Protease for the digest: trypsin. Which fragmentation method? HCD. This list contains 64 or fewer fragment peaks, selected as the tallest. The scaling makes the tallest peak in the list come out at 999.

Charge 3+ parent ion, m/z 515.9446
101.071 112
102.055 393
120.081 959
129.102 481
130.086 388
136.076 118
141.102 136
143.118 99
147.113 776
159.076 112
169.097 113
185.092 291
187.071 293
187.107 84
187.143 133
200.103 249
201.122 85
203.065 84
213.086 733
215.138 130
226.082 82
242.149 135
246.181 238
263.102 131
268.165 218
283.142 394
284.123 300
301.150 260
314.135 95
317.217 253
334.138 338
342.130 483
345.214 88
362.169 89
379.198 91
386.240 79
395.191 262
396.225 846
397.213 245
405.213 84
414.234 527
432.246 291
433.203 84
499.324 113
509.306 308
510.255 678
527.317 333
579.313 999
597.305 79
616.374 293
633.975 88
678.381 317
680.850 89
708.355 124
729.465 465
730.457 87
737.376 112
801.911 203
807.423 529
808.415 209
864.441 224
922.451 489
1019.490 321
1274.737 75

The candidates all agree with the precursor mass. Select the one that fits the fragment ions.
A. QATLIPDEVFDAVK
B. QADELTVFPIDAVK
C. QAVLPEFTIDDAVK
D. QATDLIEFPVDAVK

Chosen: A (QATLIPDEVFDAVK). The counts of b and y ions that match are 13 for A, 5 for B, 6 for C and 6 for D.

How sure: very high, 99%
Peak labels:
y5: 579.31
immonium F: 120.08
b4-H2O: 396.23
y1: 147.11
int(PD): 213.09
y9++: 510.26
y7: 807.42
b4: 414.23
y8: 922.45
int(PDE): 342.13
y1-H2O: 129.10
b3-H2O: 283.14
immonium E: 102.06
y1-NH3: 130.09
int(FDA): 334.14
b5: 527.32
y6: 678.38
b5-H2O: 509.31
b3-NH3: 284.12
int(DA): 187.07
int(PD-CO): 185.09
y4: 432.25
b3: 301.15
y3: 317.22
b2: 200.10
y2: 246.18
int(TL-CO): 187.14
int(FD): 263.10
int(TL): 215.14
a5: 499.32
a1: 101.07
int(DA-CO): 159.08
int(VFD): 362.17
a4: 386.24